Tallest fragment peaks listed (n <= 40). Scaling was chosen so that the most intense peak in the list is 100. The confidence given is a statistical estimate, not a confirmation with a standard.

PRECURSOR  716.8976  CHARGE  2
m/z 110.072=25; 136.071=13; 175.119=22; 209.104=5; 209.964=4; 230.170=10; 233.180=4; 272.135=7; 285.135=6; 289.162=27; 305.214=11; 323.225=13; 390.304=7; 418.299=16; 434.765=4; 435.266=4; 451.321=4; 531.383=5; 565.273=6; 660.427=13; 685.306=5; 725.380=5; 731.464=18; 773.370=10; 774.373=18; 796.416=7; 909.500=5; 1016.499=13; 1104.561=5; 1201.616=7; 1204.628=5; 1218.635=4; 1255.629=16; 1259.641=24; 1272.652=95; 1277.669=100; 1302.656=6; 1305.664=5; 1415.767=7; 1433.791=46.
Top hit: (tmtpro)-LIEAHFENR, 0.99
PTMs: a TMTpro tag on the N-terminus; Elemental formula: C58[13C]7H102N16[15N]2O18; Precursor mass error: +0.8 ppm; Bond coverage: 7 of 8; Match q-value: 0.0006; Protein match: Troponin T, cardiac muscle (TNNT2, P45379); Organism: Homo sapiens; Order not fixed by the main ion series: F6-E7
Fragment annotation: 175.12 is y(1), 289.16 is y(2), 565.27 is y(4), 773.37 is y(6), 418.30 is b(1), 531.38 is b(2), 660.43 is b(3), 731.46 is b(4), 434.77 is b(5)(2+), 272.14 is y(2)-17, 685.31 is y(5)-17, 390.30 is a(1), 110.07 is imm. H, 305.21 is whole tag, 435.27 is b(5)(2+) 13C

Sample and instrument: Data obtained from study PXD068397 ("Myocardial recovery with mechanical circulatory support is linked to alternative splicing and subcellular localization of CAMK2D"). The sample was prepared from Homo sapiens. Protein cleavage by trypsin. The mass spectrometer used for acquisition was Q Exactive HF-X. The software merged each recognised isotope cluster into one peak at charge 1.